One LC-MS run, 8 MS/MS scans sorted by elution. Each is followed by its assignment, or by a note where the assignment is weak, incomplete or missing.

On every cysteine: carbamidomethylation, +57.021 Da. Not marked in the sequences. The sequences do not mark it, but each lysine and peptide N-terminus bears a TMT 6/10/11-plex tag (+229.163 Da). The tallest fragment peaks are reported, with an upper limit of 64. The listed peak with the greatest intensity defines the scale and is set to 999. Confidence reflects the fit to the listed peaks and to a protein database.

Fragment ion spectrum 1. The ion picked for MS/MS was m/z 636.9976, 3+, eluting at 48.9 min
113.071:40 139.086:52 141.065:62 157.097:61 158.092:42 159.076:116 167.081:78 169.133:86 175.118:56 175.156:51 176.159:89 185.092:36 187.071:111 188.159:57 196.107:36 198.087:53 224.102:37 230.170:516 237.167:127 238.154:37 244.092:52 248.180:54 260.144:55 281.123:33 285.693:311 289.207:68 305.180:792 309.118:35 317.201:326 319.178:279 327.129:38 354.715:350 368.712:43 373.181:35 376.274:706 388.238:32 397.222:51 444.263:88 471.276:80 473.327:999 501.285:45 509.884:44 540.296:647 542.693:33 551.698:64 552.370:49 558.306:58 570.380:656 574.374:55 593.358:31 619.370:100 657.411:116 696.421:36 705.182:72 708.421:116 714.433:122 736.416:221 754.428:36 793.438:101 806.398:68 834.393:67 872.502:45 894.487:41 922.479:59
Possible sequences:
#1 GPGAELDVQY[Phospho]PPK, probability 0.90
Mods: phosphorylation on Y10; Elemental formula: C78[13C]8H136N17[15N]2O27P; Cleavages seen: 4 of 12; Organism: Homo sapiens
Assignments: 376.274 y(1)+ +K, 473.327 y(2)+ +P, 237.167 y(2)++, 570.380 y(3)+ +P, 285.693 y(3)++, 754.428 b(6)+, 552.370 y(3)-H2O+, 736.416 b(6)-H2O+, 230.170 whole tag

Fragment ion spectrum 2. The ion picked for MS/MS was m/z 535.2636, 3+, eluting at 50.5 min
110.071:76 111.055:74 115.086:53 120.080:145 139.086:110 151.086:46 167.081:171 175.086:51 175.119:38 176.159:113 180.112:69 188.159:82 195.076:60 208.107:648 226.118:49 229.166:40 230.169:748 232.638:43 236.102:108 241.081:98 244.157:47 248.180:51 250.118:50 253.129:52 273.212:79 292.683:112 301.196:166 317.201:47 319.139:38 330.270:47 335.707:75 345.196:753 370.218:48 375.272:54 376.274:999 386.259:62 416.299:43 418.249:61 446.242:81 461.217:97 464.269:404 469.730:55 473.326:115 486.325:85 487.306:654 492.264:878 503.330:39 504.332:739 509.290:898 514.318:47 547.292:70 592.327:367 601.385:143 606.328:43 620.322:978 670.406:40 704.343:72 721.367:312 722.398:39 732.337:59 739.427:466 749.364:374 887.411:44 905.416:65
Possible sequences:
#1 DFQESS[Phospho]PQK, probability 0.95
Mods: phosphorylation on S6; Elemental formula: C61[13C]8H109N14[15N]2O25P; Cleavages seen: 7 of 8; Organism: Homo sapiens
Assignments: 376.274 y(1)+ +K, 504.332 y(2)+ +Q, 601.385 y(3)+ +P, 301.196 y(3)++, 345.196 b(1)+ +D, 492.264 b(2)+ +F, 620.322 b(3)+ +Q, 749.364 b(4)+ +E, 486.325 y(2)-H2O+, 487.306 y(2)-NH3+, 244.157 y(2)-NH3++, 292.683 y(3)-NH3++, 670.406 y(4)-H3PO4+, 335.707 y(4)-H3PO4++, 732.337 b(4)-NH3+, 905.416 b(6)-H3PO4+, 317.201 a(1)+, 464.269 a(2)+, 592.327 a(3)+, 721.367 a(4)+, 226.118 int(PQ), 120.080 imm(F), 230.169 whole tag

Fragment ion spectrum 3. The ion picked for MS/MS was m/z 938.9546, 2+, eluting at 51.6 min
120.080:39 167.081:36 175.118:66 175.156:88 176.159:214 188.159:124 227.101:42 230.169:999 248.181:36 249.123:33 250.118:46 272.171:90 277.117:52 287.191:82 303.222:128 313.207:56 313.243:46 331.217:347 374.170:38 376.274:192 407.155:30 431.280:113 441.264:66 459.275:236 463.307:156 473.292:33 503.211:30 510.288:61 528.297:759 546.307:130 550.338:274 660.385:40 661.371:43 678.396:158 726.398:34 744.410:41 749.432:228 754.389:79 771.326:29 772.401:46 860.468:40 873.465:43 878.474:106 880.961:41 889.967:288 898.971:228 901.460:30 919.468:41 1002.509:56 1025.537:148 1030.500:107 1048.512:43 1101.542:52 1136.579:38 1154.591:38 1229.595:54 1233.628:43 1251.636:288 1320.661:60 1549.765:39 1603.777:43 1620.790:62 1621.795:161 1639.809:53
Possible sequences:
#1 TQS[Phospho]PEFEAQSSK, probability 0.99
Mods: phosphorylation on S3; Elemental formula: C72[13C]8H128N17[15N]2O30P; Cleavages seen: 11 of 11; Organism: Homo sapiens
Assignments: 376.274 y(1)+ +K, 463.307 y(2)+ +S, 550.338 y(3)+ +S, 678.396 y(4)+ +Q, 749.432 y(5)+ +A, 878.474 y(6)+ +E, 1025.537 y(7)+ +F, 1154.591 y(8)+ +E, 1251.636 y(9)+ +P, 331.217 b(1)+ +T, 459.275 b(2)+ +Q, 660.385 y(4)-H2O+, 661.371 y(4)-NH3+, 860.468 y(6)-H2O+, 1136.579 y(8)-H2O+, 1233.628 y(9)-H2O+, 1320.661 y(10)-H3PO4+, 441.264 b(2)-H2O+, 528.297 b(3)-H3PO4+, 754.389 b(5)-H3PO4+, 901.460 b(6)-H3PO4+, 1030.500 b(7)-H3PO4+, 1101.542 b(8)-H3PO4+, 1229.595 b(9)-H3PO4+, 303.222 a(1)+, 431.280 a(2)+, 889.967 p-H3PO4++, 227.101 int(PE), 249.123 int(EF-CO), 277.117 int(EF), 374.170 int(PEF), 503.211 int(PEFE), 120.080 imm(F), 230.169 whole tag

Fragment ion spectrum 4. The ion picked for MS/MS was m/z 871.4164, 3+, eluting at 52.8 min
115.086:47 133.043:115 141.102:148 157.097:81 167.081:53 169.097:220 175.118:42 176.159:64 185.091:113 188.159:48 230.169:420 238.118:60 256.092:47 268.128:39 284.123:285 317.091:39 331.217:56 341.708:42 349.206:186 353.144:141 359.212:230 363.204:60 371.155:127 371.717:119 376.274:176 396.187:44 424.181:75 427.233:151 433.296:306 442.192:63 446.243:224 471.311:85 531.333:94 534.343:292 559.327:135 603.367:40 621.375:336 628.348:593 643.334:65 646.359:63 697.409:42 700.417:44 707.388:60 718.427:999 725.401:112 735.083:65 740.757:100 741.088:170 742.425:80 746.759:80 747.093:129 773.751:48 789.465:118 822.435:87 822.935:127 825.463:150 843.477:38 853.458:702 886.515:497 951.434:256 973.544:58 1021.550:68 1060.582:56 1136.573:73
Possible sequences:
#1 ESIS[Phospho]PQPADSACSSPAPSTGK, probability 0.99
Mods: phosphorylation on S4; Elemental formula: C100[13C]8H177N26[15N]2O42PS; Cleavages seen: 13 of 20; Organism: Homo sapiens
Assignments: 376.274 y(1)+ +K, 433.296 y(2)+ +G, 534.343 y(3)+ +T, 621.375 y(4)+ +S, 718.427 y(5)+ +P, 789.465 y(6)+ +A, 886.515 y(7)+ +P, 973.544 y(8)+ +S, 1060.582 y(9)+ +S, 359.212 b(1)+ +E, 446.243 b(2)+ +S, 559.327 b(3)+ +I, 951.434 b(6)+ +S[Phospho]PQ, 603.367 y(4)-H2O+, 700.417 y(5)-H2O+, 628.348 b(4)-H3PO4+, 725.401 b(5)-H3PO4+, 853.458 b(6)-H3PO4+, 1021.550 b(8)-H3PO4+, 1136.573 b(9)-H3PO4+, 331.217 a(1)+, 531.333 a(3)+, 141.102 int(PA-CO), 157.097 int(SP-CO), 167.081 int(SP-H2O), 169.097 int(PA), 185.091 int(SP), 284.123 int(PAD), 371.155 int(PADS), 442.192 int(PADSA), 133.043 imm(C(cam)), 230.169 whole tag

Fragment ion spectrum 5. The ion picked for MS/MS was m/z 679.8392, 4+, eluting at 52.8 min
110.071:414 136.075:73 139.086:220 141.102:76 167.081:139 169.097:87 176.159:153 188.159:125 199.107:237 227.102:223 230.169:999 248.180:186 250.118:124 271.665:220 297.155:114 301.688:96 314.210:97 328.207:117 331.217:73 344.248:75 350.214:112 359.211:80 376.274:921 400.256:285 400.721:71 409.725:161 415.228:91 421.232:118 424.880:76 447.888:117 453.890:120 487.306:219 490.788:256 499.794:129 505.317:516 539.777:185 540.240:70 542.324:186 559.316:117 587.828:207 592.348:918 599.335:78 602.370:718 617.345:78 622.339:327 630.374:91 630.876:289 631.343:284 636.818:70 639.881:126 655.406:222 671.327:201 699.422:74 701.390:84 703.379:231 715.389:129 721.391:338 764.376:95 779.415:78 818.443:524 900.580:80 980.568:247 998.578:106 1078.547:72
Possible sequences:
#1 RSS[Phospho]LPLDHGSPAQENPESEK, probability 0.65
#2 RS[Phospho]SLPLDHGSPAQENPESEK, probability 0.35
Organism: Homo sapiens
Assignments under the best match: 376.274 y(1)+ +K, 505.317 y(2)+ +E, 592.348 y(3)+ +S, 721.391 y(4)+ +E, 818.443 y(5)+ +P, 409.725 y(5)++, 1078.547 b(7)+, 539.777 b(7)++, 636.818 b(9)++ +HG, 424.880 b(9)+++, 453.890 b(10)+++ +S, 764.376 b(12)++ +PA, 487.306 y(2)-H2O+, 703.379 y(4)-H2O+, 400.721 y(5)-H2O++, 542.324 b(3)-H3PO4+, 271.665 b(3)-H3PO4++, 655.406 b(4)-H3PO4+, 328.207 b(4)-H3PO4++, 980.568 b(7)-H3PO4+, 490.788 b(7)-H3PO4++, 559.316 b(8)-H3PO4++, 587.828 b(9)-H3PO4++, 631.343 b(10)-H3PO4++, 671.327 b(10)-H2O++, 715.389 b(12)-H3PO4++, 779.415 b(13)-H3PO4++, 141.102 int(PA-CO), 169.097 int(PA), 199.107 int(PE-CO), 227.102 int(PE), 297.155 int(PAQ), 540.240 int(PAQEN), 110.071 imm(H), 230.169 whole tag

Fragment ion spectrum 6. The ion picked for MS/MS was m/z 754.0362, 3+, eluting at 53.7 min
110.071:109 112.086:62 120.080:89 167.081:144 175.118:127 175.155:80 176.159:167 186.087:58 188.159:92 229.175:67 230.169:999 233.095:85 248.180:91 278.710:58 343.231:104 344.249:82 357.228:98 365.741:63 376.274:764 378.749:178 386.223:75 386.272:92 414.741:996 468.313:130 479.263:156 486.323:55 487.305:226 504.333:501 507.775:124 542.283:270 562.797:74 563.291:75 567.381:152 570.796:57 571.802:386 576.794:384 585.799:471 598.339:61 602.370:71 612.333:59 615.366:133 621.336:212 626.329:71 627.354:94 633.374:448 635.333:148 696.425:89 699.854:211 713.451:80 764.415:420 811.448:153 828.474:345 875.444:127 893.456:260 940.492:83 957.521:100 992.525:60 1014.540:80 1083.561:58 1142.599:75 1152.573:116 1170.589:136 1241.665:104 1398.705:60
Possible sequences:
#1 RVVEDEGS[Phospho]SVEMEQK, probability 0.85
#2 RVVEDEGSS[Phospho]VEMEQK, probability 0.15
Mods: phosphorylation on S8; Elemental formula: C85[13C]8H157N22[15N]2O36PS; Cleavages seen: 11 of 14; Organism: Homo sapiens
Assignments under the best match: 376.274 y(1)+ +K, 504.333 y(2)+ +Q, 633.374 y(3)+ +E, 764.415 y(4)+ +M, 893.456 y(5)+ +E, 992.525 y(6)+ +V, 386.272 b(1)+ +R, 713.451 b(4)+ +VVE, 357.228 b(4)++, 828.474 b(5)+ +D, 414.741 b(5)++, 957.521 b(6)+ +E, 479.263 b(6)++, 1014.540 b(7)+ +G, 507.775 b(7)++, 486.323 y(2)-H2O+, 487.305 y(2)-NH3+, 615.366 y(3)-H2O+, 875.444 y(5)-H2O+, 468.313 b(2)-NH3+, 567.381 b(3)-NH3+, 696.425 b(4)-NH3+, 811.448 b(5)-NH3+, 940.492 b(6)-NH3+, 1083.561 b(8)-H3PO4+, 542.283 b(8)-H3PO4++, 1170.589 b(9)-H3PO4+, 585.799 b(9)-H3PO4++, 635.333 b(10)-H3PO4++, 1398.705 b(11)-H3PO4+, 699.854 b(11)-H3PO4++, 112.086 imm(R-NH3), 230.169 whole tag

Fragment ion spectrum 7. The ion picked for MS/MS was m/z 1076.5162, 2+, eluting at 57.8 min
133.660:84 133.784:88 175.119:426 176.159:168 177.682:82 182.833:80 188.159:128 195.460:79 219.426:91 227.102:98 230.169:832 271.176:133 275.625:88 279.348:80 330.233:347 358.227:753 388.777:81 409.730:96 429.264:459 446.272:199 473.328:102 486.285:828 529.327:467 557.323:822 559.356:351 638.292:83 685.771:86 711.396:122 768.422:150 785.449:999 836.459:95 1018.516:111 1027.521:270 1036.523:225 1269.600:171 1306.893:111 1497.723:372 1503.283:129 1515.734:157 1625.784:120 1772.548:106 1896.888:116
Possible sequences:
#1 QAGAPGGSSGSGGS[Phospho]PELSALR, probability 0.80
#2 QAGAPGGS[Phospho]SGSGGSPELSALR, probability 0.05
#3 QAGAPGGSS[Phospho]GSGGSPELSALR, probability 0.05
#4 QAGAPGGSSGS[Phospho]GGSPELSALR, probability 0.05
Organism: Homo sapiens
Assignments under the best match: 175.119 y(1)+ +R, 446.272 y(4)+ +SAL, 559.356 y(5)+ +L, 785.449 y(7)+ +PE, 358.227 b(1)+ +Q, 429.264 b(2)+ +A, 486.285 b(3)+ +G, 557.323 b(4)+ +A, 711.396 b(6)+ +PG, 768.422 b(7)+ +G, 271.176 y(2)-NH3+, 1497.723 y(17)-H3PO4+, 1625.784 y(19)-H3PO4+, 1269.600 b(14)-H3PO4+, 330.233 a(1)+, 529.327 a(4)+, 1027.521 p-H3PO4++, 227.102 int(PE), 230.169 whole tag

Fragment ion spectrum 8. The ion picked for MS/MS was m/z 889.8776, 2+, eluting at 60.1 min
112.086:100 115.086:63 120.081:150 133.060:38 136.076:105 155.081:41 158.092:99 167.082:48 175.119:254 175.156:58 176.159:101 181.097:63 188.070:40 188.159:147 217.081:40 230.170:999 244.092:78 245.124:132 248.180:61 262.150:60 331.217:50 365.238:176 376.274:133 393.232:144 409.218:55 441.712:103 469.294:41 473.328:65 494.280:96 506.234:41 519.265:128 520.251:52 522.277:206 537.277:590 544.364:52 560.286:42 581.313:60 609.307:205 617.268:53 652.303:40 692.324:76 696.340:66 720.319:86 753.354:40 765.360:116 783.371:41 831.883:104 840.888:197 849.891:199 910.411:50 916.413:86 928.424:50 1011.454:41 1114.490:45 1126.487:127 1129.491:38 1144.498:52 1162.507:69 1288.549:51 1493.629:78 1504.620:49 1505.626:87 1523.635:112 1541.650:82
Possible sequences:
#1 YESSS[Phospho]YTDQFSR, probability 0.90
Mods: phosphorylation on S5; Elemental formula: C71[13C]4H109N17[15N]O30P; Cleavages seen: 11 of 11; Organism: Homo sapiens
Assignments: 175.119 y(1)+ +R, 262.150 y(2)+ +S, 409.218 y(3)+ +F, 537.277 y(4)+ +Q, 652.303 y(5)+ +D, 753.354 y(6)+ +T, 916.413 y(7)+ +Y, 393.232 b(1)+ +Y, 522.277 b(2)+ +E, 609.307 b(3)+ +S, 696.340 b(4)+ +S, 158.092 y(1)-NH3+, 245.124 y(2)-NH3+, 519.265 y(4)-H2O+, 520.251 y(4)-NH3+, 1288.549 y(11)-H3PO4+, 765.360 b(5)-H3PO4+, 928.424 b(6)-H3PO4+, 1144.498 b(8)-H3PO4+, 365.238 a(1)+, 494.280 a(2)+, 581.313 a(3)+, 840.888 p-H3PO4++, 217.081 int(ES), 244.092 int(DQ), 112.086 imm(R-NH3), 120.081 imm(F), 136.076 imm(Y), 230.170 whole tag

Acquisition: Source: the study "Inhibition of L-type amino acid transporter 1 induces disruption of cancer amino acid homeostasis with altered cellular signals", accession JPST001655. Organism of origin: Homo sapiens. Sample conditions: material: biliary tract cancer cells; strain: KKU-055; time: 30 min; extract: Fe(III)-IMAC phosphopeptide enrichment. Enzymatic digestion was performed using trypsin. What were the spectra measured on? Q Exactive.